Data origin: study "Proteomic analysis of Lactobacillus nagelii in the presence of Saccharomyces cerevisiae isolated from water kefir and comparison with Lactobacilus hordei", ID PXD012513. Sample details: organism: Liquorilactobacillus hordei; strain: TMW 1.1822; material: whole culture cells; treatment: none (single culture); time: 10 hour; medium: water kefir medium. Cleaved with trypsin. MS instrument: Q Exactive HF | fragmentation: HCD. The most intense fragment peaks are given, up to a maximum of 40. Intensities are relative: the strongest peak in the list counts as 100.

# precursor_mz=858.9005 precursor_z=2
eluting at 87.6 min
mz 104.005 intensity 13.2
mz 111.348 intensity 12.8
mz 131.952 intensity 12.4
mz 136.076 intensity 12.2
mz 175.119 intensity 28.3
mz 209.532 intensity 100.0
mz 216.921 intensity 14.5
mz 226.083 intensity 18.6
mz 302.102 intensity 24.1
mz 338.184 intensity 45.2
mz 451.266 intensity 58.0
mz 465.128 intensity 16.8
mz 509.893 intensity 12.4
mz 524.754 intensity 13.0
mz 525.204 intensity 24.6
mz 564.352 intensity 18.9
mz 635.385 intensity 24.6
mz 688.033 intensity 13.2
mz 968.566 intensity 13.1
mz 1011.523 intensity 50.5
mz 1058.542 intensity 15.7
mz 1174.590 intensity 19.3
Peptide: ENGNQYNDFAILYR [high, 99%]
Calculated monoisotopic mass: 1715.7903 Da
Precursor mass error: -2.3 ppm
Cleavages seen: 7 of 13
Source protein: ATP-dependent DNA helicase (BSQ49_01895, A0A3Q8CAJ6)
Protein's organism: Liquorilactobacillus hordei
Assigned peaks:
imm. Y	136.08
y1	175.12
b2-H2O	226.08
y2	338.18
y3	451.27
b5-H2O	525.20
y4	564.35
y5	635.39
y8	1011.52
y9	1174.59